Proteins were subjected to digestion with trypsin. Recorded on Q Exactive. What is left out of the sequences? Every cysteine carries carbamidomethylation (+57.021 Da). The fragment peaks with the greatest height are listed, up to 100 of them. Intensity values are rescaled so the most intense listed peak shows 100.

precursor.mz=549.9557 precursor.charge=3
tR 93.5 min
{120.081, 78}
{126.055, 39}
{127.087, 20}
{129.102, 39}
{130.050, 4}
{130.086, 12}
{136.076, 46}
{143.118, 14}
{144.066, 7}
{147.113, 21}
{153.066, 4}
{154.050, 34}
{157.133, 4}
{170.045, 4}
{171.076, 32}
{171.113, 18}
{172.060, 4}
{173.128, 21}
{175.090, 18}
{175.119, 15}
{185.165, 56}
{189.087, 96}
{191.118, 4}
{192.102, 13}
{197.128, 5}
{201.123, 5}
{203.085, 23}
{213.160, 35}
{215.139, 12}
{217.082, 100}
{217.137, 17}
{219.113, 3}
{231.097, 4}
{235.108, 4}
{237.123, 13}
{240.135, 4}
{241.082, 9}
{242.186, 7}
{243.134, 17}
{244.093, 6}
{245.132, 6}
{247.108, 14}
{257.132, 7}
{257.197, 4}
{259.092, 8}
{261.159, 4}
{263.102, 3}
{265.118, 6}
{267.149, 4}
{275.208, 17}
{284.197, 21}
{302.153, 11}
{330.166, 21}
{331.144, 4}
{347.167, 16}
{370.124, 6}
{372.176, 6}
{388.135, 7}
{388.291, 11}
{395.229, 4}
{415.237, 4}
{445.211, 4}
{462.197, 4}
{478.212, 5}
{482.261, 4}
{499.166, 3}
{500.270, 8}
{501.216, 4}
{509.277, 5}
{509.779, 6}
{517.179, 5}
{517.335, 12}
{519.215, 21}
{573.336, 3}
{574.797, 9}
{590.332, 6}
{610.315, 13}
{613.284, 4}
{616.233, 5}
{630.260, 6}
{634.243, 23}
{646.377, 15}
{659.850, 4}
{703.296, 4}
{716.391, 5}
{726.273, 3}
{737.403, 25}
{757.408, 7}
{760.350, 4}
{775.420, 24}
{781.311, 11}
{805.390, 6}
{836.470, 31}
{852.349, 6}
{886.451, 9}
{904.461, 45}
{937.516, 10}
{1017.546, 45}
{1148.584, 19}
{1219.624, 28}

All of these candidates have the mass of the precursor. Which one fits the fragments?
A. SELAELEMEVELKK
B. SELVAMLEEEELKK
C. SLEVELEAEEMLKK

SELVAMLEEEELKK (B). A count of matched b and y ions gives 8 for A, 18 for B and 8 for C.

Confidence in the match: very high
Peak labels: 129.10 [y1-H2O] | 130.09 [y1-NH3] | 147.11 [y1] | 189.09 [a2] | 217.08 [b2] | 257.20 [y2-H2O] | 275.21 [y2] | 284.20 [int. LVA] | 302.15 [int. VAM] | 330.17 [b3] | 370.12 [int. EEE-H2O] | 372.18 [int. LEE] | 388.14 [int. EEE] | 388.29 [y3] | 415.24 [int. LVAM] | 445.21 [int. AMLE] | 482.26 [b5-H2O] | 500.27 [b5] | 501.22 [int. LEEE] | 509.28 [y8^2+] | 509.78 [y8^2+ iso1] | 517.18 [int. EEEE] | 517.34 [y4] | 574.80 [y9^2+] | 610.32 [y10^2+] | 646.38 [y5] | 659.85 [y11^2+] | 716.39 [y12^2+] | 757.41 [y6-H2O] | 775.42 [y6] | 886.45 [y7-H2O] | 904.46 [y7] | 1017.55 [y8] | 1148.58 [y9] | 1219.62 [y10]